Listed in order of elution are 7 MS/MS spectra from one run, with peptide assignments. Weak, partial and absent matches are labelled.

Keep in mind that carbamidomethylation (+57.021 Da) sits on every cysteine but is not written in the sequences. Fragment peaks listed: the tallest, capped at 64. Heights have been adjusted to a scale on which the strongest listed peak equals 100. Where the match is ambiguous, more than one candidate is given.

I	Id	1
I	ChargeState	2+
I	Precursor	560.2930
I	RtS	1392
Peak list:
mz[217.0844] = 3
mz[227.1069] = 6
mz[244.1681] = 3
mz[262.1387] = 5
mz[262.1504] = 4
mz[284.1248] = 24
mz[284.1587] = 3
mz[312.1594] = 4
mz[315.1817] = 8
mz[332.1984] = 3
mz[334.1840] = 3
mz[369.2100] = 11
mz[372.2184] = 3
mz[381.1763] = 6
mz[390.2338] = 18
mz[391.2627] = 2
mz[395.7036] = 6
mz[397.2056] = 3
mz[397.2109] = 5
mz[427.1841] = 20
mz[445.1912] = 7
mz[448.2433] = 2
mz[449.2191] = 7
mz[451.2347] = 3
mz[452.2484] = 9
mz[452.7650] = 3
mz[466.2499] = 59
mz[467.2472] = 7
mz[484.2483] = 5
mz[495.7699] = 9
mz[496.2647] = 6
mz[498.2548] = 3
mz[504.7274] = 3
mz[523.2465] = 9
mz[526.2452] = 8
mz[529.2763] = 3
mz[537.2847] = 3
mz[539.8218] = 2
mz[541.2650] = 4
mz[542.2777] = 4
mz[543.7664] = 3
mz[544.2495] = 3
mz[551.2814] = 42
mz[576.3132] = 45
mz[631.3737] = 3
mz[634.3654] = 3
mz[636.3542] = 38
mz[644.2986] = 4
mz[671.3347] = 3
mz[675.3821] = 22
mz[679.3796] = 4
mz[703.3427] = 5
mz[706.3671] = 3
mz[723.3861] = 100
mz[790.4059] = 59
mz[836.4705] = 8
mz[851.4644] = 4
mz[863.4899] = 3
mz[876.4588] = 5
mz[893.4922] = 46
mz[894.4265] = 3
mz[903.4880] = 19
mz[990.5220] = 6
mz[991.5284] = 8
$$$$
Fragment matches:
- 723.3861: y_7
- 466.2499: y_4
- 790.4059: b_9-H2O
- 893.4922: y_9
- 636.3542: y_6
- 284.1248: b_3
- 369.2100: a_4
- 523.2465: b_6-H2O
- 836.4705: y_8
- 449.2191: y_4-NH3
- 876.4588: y_9-NH3
- 541.2650: b_6
- 397.2056: b_4
- 706.3671: y_7-NH3
- 448.2433: y_4-H2O
Putative peptide: [+26.0157]-EAGISGLPGHR (weak, 50%)

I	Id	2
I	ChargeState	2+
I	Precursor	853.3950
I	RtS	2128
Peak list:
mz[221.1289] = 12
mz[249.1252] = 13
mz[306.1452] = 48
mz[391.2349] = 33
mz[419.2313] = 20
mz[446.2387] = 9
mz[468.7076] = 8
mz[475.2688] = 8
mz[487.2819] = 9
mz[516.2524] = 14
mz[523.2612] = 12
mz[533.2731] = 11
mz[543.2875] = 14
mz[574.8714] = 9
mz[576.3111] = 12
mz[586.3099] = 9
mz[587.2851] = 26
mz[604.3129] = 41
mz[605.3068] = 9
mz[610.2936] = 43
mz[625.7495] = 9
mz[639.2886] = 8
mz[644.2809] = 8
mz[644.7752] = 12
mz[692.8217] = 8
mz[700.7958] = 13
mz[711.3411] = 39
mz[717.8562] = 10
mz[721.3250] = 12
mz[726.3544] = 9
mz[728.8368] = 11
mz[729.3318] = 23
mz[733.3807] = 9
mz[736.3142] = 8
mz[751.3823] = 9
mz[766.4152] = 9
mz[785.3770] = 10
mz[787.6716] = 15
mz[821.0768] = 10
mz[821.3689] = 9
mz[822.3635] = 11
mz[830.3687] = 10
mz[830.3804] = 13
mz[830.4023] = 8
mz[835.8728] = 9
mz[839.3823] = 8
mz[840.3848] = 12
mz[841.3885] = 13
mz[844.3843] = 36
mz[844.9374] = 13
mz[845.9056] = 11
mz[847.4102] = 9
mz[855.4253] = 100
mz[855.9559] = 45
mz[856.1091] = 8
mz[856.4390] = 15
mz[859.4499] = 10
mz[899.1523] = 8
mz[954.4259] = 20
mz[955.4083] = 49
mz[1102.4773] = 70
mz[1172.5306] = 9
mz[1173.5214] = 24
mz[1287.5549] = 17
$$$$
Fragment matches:
- 1102.4773: y_9
- 955.4083: y_8
- 306.1452: b_3
- 610.2936: y_5
- 604.3129: b_6
- 711.3411: y_6
- 844.3843: precursor-H2O^2
- 391.2349: a_4
- 587.2851: b_6-NH3
- 1173.5214: y_10
- 729.3318: y_13^2
- 419.2313: b_4
- 1287.5549: y_11
- 516.2524: b_5-NH3
- 249.1252: b_2
- 523.2612: y_4
- 576.3111: a_6
- 221.1289: a_2
- 840.3848: y_7
- 533.2731: b_5
- 822.3635: y_7-H2O
- 751.3823: b_7
- 446.2387: INAF internal
- 733.3807: b_7-H2O
- 586.3099: b_6-H2O
- 644.2809: y_11^2
Putative peptide: TFGINAFDETSGYQR (moderate, 75%)

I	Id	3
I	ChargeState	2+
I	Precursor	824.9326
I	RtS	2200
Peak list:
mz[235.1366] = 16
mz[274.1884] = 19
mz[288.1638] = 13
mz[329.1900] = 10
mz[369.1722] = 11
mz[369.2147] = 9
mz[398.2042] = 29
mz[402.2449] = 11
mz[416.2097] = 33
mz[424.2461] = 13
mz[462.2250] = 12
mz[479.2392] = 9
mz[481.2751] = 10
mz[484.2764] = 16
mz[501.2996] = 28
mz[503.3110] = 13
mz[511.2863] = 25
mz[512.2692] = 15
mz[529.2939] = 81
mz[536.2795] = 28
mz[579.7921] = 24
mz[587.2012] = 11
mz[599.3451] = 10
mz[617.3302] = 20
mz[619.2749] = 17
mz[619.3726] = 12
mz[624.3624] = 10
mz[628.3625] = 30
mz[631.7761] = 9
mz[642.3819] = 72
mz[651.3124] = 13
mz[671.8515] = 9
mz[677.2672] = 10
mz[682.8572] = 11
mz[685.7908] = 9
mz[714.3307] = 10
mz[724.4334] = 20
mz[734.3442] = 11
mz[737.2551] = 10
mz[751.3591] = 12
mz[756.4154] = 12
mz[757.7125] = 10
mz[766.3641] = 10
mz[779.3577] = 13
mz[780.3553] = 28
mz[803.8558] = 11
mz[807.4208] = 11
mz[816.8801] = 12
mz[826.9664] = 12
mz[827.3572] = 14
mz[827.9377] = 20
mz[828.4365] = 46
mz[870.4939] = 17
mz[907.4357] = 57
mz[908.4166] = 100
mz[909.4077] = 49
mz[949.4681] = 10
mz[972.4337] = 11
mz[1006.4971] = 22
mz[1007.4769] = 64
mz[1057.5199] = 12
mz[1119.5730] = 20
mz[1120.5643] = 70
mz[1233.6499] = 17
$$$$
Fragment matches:
- 908.4166: y_7
- 529.2939: b_5
- 642.3819: b_6
- 1120.5643: y_9
- 1007.4769: y_8
- 416.2097: b_4
- 398.2042: b_4-H2O
- 536.2795: y_4
- 780.3553: y_6
- 511.2863: b_5-H2O
- 617.3302: y_10^2
- 724.4334: b_7-NH3
- 274.1884: y_2
- 1233.6499: y_10
- 512.2692: b_5-NH3
- 651.3124: y_5
- 624.3624: b_6-H2O
Putative peptide: LSSQILVQEN[+0.9840]DFVR (strong, 95%)

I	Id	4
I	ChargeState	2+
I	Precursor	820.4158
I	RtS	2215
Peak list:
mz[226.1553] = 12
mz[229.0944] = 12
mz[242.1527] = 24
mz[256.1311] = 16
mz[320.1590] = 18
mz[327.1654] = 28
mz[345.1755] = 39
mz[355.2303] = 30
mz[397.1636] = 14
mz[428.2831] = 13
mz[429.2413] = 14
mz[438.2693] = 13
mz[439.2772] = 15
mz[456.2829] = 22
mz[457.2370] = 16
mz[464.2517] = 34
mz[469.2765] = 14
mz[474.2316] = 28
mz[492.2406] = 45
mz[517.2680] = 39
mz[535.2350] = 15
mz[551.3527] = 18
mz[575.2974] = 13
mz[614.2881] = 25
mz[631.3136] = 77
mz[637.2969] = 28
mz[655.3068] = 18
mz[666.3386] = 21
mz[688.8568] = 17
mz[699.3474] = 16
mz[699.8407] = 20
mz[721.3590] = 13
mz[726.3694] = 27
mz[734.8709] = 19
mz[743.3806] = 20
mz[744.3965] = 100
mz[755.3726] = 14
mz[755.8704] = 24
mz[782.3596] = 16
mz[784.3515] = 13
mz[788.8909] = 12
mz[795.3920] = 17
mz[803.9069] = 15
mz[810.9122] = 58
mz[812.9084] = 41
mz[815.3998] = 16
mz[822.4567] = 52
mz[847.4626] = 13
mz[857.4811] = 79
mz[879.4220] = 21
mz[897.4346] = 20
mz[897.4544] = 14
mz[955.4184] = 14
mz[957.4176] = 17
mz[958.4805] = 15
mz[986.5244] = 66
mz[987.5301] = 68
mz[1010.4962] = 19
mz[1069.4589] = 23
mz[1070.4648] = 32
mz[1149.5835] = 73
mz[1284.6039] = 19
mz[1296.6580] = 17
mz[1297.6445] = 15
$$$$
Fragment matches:
- 810.9122: precursor-NH3^2
- 1070.4648: y_9 isotope
- 355.2303: b_4
- 242.1527: b_3
- 755.8704: y_13^2 isotope
- 1069.4589: y_9
- 456.2829: b_5
- 666.3386: y_6
- 551.3527: b_6-H2O
- 795.3920: y_7
- 535.2350: y_9^2
- 755.3726: y_13^2
- 955.4184: y_8
- 428.2831: a_5
- 438.2693: b_5-H2O
Putative peptide: GAIITLNCETDFVGK as its M+2 isotope (moderate, 70%) / GAILTLNCETDFVGK as its M+2 isotope (very weak, 25%)
The I/L forms fit the peaks equally well.

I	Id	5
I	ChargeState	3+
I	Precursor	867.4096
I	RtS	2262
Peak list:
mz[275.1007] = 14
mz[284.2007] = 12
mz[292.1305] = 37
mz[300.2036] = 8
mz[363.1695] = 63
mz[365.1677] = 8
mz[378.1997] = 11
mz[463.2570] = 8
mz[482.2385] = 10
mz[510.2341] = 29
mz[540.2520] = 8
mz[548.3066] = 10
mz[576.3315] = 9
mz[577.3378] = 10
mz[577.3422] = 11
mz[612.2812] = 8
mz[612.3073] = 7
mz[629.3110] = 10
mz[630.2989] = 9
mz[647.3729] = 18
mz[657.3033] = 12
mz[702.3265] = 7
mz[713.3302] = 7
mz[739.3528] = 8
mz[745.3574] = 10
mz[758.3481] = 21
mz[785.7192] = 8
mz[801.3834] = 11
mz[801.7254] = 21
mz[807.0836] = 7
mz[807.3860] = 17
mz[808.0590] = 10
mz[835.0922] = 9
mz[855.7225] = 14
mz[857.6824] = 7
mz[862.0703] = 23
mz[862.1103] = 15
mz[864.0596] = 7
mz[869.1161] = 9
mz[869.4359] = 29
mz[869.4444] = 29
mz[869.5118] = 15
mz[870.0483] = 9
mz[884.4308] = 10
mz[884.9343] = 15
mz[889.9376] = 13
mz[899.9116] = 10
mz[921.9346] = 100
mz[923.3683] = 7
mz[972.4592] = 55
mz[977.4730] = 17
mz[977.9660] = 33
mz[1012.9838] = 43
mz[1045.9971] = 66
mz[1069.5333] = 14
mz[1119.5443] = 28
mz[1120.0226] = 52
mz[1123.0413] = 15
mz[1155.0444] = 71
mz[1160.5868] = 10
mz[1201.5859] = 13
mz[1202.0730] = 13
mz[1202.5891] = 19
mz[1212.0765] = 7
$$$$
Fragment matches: -
Putative peptide: unknown

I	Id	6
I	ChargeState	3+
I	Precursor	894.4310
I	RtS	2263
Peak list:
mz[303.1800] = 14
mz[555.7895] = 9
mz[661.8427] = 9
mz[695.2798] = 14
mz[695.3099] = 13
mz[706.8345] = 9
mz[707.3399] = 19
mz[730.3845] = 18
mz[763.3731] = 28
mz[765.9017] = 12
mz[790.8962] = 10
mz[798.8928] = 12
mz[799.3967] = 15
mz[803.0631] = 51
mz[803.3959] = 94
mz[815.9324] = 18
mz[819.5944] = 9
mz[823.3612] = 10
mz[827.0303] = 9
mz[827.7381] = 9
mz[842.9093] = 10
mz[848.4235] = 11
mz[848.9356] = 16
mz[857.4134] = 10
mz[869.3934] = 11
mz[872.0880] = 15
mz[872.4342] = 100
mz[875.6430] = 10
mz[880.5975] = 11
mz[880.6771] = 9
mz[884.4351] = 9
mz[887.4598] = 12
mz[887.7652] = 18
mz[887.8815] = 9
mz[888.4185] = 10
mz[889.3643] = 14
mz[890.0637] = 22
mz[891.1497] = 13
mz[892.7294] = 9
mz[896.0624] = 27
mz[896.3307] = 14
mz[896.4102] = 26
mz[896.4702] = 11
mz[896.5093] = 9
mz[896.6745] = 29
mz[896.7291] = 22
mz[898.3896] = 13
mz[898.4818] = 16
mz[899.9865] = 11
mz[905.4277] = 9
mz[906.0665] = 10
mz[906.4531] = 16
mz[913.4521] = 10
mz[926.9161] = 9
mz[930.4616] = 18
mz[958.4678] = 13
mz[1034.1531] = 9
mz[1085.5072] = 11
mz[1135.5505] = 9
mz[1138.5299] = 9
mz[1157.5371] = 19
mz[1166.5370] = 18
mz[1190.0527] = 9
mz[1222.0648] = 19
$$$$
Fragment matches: -
Putative peptide: no peptide assigned

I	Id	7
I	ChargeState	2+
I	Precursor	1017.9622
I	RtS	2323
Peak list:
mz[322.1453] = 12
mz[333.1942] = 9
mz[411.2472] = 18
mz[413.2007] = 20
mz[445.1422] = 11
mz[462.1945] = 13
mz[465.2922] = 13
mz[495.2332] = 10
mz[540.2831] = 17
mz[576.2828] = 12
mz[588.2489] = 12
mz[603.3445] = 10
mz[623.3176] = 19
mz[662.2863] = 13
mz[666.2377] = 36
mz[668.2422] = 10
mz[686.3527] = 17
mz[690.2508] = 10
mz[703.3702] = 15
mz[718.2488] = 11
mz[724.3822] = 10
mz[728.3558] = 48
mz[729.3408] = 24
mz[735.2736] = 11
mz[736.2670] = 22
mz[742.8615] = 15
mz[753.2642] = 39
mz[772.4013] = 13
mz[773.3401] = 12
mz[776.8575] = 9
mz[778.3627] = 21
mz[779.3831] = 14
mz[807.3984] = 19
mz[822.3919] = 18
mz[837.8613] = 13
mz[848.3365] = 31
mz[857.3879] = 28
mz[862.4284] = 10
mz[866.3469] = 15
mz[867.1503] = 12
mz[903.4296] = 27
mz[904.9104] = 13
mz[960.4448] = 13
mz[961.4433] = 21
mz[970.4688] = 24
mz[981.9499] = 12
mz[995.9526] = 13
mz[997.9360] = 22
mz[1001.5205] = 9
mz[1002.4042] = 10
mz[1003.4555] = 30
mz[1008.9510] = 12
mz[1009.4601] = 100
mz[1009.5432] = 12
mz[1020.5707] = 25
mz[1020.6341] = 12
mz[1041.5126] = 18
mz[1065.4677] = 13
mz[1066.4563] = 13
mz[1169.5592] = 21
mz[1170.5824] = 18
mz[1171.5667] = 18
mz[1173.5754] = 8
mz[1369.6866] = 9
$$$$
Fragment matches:
- 1009.4601: precursor-NH3^2
- 728.3558: y_6
- 753.2642: b_7
- 666.2377: b_6
- 848.3365: b_8-H2O
- 857.3879: y_7
- 903.4296: y_16^2
- 970.4688: y_8
- 1169.5592: y_10
- 1041.5126: y_9
- 411.2472: y_3
- 540.2831: y_4
- 742.8615: y_13^2
- 866.3469: b_8
- 960.4448: y_17^2
- 1065.4677: b_10
- 1008.9510: precursor-H2O^2
- 576.2828: y_10-H2O^2
- 1369.6866: y_12
Putative peptide: N[+0.9840]NYSADSIQALEGMEHVR (strong, 90%) / NN[+0.9840]YSADSIQALEGMEHVR (very weak, 10%)
Same sequence; the site is what is uncertain.

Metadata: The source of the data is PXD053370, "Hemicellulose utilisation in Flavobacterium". The sample comes from Flavobacterium sp. F52. Recorded for this sample: material: whole cells; medium: minimal A medium with glucose. The protease used was trypsin. The instrument used was Orbitrap Fusion.